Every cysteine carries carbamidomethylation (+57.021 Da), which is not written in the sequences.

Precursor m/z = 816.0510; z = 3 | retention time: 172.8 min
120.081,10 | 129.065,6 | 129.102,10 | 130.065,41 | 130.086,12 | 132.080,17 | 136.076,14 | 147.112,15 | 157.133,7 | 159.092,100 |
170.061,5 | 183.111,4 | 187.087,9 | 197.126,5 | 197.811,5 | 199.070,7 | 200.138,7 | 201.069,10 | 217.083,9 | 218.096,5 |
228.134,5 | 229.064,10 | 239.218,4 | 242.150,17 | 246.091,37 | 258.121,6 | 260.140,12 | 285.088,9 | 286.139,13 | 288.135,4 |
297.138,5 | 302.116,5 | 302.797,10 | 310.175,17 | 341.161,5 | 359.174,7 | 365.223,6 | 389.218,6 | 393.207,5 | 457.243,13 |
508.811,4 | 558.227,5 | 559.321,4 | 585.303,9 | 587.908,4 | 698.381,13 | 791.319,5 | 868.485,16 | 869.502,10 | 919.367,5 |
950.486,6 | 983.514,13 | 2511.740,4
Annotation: y1 +K at 147.11 | y2 +Y at 310.18 | y3 +F at 457.24 | y4 +Q at 585.30 | y5 +L at 698.38 | y7 +GI at 868.49 | y8 +D at 983.51 | b2 +MN at 246.09 | b3 +I at 359.17 | b7 at 791.32 | b8 +Q at 919.37 | y1-H2O at 129.10 | y1-NH3 at 130.09 | b2-NH3 at 229.06 | b3-H2O at 341.16 | b5-NH3 at 558.23 | a2 at 218.10 | DT-H2O internal at 199.07 | NI-CO internal at 200.14 | DT internal at 217.08 | NI internal at 228.13 | LQ internal at 242.15 | WA internal at 258.12 | TW-CO internal at 260.14 | DGI internal at 286.14 | TW internal at 288.14 | LQF internal at 389.22 | imm(F) at 120.08 | imm(Y) at 136.08 | imm(W) at 159.09
Rank 1: MNIDTDTQWATWDGILQFYK (near certain, 99%)
Mods: none
Formula: C112H160N26O34S
Theoretical neutral mass: 2445.1311 Da
Mass error: +0.0 ppm
Intensity explained: 69%
Cleavages seen: 11 of 19
Protein match: Fructose-bisphosphate aldolase (fbaA, B4EUH9)
Organism: Proteus mirabilis
Precursor neutral mass: 2445.131 Da
Residues the ladder does not order: M1-N2, D4-T7, W9-W12, G14-I15

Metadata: The study's record names Candida albicans and Proteus mirabilis HI4320. The sample: strain: HI4320; medium: KBM cell culture medium; treatment: none (unconditioned medium); time: 5 h. Proteolysis was carried out with trypsin. The spectra were recorded on Q Exactive HF.